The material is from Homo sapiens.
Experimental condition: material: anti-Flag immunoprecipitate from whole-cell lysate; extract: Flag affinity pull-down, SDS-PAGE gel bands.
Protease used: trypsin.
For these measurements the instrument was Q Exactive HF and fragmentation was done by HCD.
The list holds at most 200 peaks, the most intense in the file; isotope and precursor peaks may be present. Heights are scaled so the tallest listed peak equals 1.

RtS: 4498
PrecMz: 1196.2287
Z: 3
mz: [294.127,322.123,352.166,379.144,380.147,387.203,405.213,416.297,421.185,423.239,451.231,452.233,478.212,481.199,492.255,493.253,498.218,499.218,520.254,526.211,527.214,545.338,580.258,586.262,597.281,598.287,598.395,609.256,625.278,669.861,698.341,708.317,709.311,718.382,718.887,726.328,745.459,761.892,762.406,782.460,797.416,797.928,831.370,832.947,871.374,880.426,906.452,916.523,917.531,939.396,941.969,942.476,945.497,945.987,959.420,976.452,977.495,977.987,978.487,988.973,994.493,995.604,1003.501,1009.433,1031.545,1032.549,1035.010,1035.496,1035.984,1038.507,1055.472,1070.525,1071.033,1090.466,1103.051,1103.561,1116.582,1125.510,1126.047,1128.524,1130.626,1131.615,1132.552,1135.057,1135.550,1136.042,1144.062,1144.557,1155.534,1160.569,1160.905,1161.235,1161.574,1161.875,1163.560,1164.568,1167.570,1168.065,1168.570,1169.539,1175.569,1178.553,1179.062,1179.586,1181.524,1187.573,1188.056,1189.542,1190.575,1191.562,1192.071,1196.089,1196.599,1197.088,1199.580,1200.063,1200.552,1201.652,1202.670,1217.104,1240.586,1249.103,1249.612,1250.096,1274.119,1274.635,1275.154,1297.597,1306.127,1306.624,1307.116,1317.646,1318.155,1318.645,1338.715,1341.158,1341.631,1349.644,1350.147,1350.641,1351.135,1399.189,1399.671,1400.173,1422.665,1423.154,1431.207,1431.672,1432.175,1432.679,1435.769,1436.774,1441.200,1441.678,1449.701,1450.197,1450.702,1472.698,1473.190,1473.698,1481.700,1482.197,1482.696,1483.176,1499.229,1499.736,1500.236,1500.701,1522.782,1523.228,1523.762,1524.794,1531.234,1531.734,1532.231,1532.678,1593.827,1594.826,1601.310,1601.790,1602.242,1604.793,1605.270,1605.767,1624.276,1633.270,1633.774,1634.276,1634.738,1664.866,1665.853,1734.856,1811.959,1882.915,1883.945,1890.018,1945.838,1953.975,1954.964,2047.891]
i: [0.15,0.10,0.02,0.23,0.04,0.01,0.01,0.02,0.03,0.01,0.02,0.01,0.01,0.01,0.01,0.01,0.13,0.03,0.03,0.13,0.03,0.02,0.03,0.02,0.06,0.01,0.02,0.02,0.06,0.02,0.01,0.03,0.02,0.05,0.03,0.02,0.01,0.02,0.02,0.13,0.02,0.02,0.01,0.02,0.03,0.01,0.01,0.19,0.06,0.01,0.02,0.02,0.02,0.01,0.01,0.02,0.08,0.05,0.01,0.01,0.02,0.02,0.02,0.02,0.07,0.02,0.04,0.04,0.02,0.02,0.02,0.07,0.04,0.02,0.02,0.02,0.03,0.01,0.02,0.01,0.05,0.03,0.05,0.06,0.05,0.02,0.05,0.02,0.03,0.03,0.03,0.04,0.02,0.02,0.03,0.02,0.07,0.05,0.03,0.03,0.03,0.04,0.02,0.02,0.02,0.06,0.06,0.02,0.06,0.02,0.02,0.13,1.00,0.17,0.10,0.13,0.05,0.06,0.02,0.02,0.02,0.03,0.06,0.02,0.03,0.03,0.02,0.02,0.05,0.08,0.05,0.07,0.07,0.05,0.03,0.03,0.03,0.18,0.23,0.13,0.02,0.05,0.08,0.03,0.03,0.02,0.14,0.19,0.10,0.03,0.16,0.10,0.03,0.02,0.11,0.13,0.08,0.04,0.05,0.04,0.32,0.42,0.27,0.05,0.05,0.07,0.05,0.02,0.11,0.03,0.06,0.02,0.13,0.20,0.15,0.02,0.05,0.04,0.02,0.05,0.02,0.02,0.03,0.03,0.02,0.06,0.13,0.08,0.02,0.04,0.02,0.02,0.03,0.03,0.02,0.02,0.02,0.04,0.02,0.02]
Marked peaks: y3 416.297, y4 545.338, y6 745.459, y8 916.523, y9 1031.545, y10 1130.626, y11 1201.652, y12 1338.715, y12++ 669.861, y13 1435.769, y13++ 718.382, y14 1522.782, y14++ 761.892, y15 1593.827, y15++ 797.416, y16 1664.866, y16++ 832.947, y17++ 906.452, y18 1882.915, y18++ 941.969, y19 1953.975, y19++ 977.495, y20++ 1035.010, y21++ 1070.525, y22++ 1135.057, y23++ 1199.580, y24++ 1249.103, y25++ 1306.127, y26++ 1349.644, y28++ 1481.700, y29++ 1531.234, y30++ 1604.793, y31++ 1633.270, b2 322.123, b3 379.144, b4 526.211, b5 625.278, b6 726.328, b9 1090.466, b10 1189.542, y19-CH4SO++ 945.497, y22-CH4SO++ 1103.051, y22-H2O++ 1126.047, y23-CH4SO++ 1167.570, y23-H2O++ 1190.575, y24-CH4SO++ 1217.104, y24-NH3++ 1240.586, y25-CH4SO++ 1274.119, y25-NH3++ 1297.597, y26-CH4SO++ 1317.646, y27-NH3++ 1422.665, y28-CH4SO++ 1449.701, y28-H2O++ 1472.698, y29-CH4SO++ 1499.229, y31-H2O++ 1624.276, b6-H2O 708.317, b7-H2O 871.374, a2 294.127, a4 498.218, a5 597.281, int. FGF 352.166, int. GFVT 405.213, int. FGFV 451.231, int. PHAVD 520.254, b3 isotope 380.147, int. FGFV isotope 452.233, a4 isotope 499.218, b4 isotope 527.214, a5 isotope 598.287, y13++ isotope 718.887, y8 isotope 917.531, y18++ isotope 942.476, y9 isotope 1032.549, y21++ isotope 1071.033, y22-CH4SO++ isotope 1103.561, y22++ isotope 1135.550, y23-CH4SO++ isotope 1168.065, y23-CH4SO++ 2nd isotope 1168.570, y24++ isotope 1249.612, y25++ isotope 1306.624, y25++ 2nd isotope 1307.116, y26-CH4SO++ isotope 1318.155, y26-CH4SO++ 2nd isotope 1318.645, y26++ isotope 1350.147, y26++ 2nd isotope 1350.641, y26++ 3rd isotope 1351.135, y13 isotope 1436.774, y28-CH4SO++ isotope 1450.197, y28-CH4SO++ 2nd isotope 1450.702, y28-H2O++ isotope 1473.190, y28-H2O++ 2nd isotope 1473.698, y28++ isotope 1482.197, y28++ 2nd isotope 1482.696, y29-CH4SO++ isotope 1499.736, y29-CH4SO++ 2nd isotope 1500.236, y29++ isotope 1531.734, y29++ 2nd isotope 1532.231, y15 isotope 1594.826, y31++ isotope 1633.774, y31++ 2nd isotope 1634.276, y19 isotope 1954.964
Best candidate: C(pam)FGFVTYSNVEEADAAM(ox)AASPHAVDGNTVELKR
Conf.: 0.75